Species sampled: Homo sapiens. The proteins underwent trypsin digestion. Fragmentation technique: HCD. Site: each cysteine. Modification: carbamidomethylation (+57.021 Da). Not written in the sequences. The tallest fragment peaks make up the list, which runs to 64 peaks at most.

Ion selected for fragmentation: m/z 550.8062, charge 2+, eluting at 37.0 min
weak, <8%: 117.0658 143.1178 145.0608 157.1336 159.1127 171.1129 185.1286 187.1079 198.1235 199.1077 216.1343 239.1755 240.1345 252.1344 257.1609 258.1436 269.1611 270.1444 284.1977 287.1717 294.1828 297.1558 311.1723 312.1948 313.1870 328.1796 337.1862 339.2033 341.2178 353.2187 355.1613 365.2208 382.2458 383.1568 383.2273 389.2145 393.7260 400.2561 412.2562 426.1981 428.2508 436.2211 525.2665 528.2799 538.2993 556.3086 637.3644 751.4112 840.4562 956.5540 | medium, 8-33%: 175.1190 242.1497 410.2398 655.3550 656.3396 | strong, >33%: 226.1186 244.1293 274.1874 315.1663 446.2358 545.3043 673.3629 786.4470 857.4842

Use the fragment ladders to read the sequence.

The precursor's neutral mass is 1099.598 Da, given m/z 550.8062 and charge 2+.

Reading from the C-terminal end, the y series starts at water plus a proton (19.018):
y1 175.1190: +156.1012 = R
y2 274.1874: +99.0684 = V
y3 389.2145: +115.0271 = D
y4 446.2358: +57.0213 = G
y5 545.3043: +99.0685 = V
y6 673.3629: +128.0586 = Q
y7 786.4470: +113.0841 = L/I
y8 857.4842: +71.0372 = A
y9 956.5540: +99.0698 = V
Whole peptide (MH+) minus the last y ion: 144.05 = a gap that could be G + S

b ions: N-terminus first, starting mass one proton (1.007):
b2 145.0608: +144.0535 = a gap that could be G + S
b3 244.1293: +99.0685 = V
b4 315.1663: +71.0370 = A
b5 428.2508: +113.0845 = L/I
b6 556.3086: +128.0578 = Q

Combined: [144.0535 Da]VALQVGDVR. These steps give only the mass of each gap. Mass does not tell L from I, so L stands for either.

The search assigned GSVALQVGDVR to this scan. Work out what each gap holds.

GS accounts for the 144.0535 gap (calc. 144.053).
The whole peptide comes to 1099.599 Da, against 1099.598 measured.

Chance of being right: 99%
Peak identities:
a2	117.0658
int. VA-CO	143.1178
b2	145.0608
int. AL-CO	157.1336
int. SV-CO	159.1127
int. VA	171.1129
y1	175.1190
int. AL	185.1286
int. SV	187.1079
a3	216.1343
b3-H2O	226.1186
int. SVA-H2O	240.1345
int. LQ	242.1497
b3	244.1293
y2-NH3	257.1609
int. SVA	258.1436
y2	274.1874
int. VAL	284.1977
a4	287.1717
b4-H2O	297.1558
int. ALQ	313.1870
b4	315.1663
y6-H2O²⁺	328.1796
y6²⁺	337.1862
int. LQV	341.2178
y3	389.2145
y7²⁺	393.7260
a5	400.2561
b5-H2O	410.2398
int. VALQ	412.2562
b5	428.2508
y4	446.2358
y5-NH3	528.2799
b6-H2O	538.2993
y5	545.3043
b6	556.3086
b7-H2O	637.3644
y6-H2O	655.3550
y6-NH3	656.3396
y6	673.3629
y7	786.4470
y8-NH3	840.4562
y8	857.4842
y9	956.5540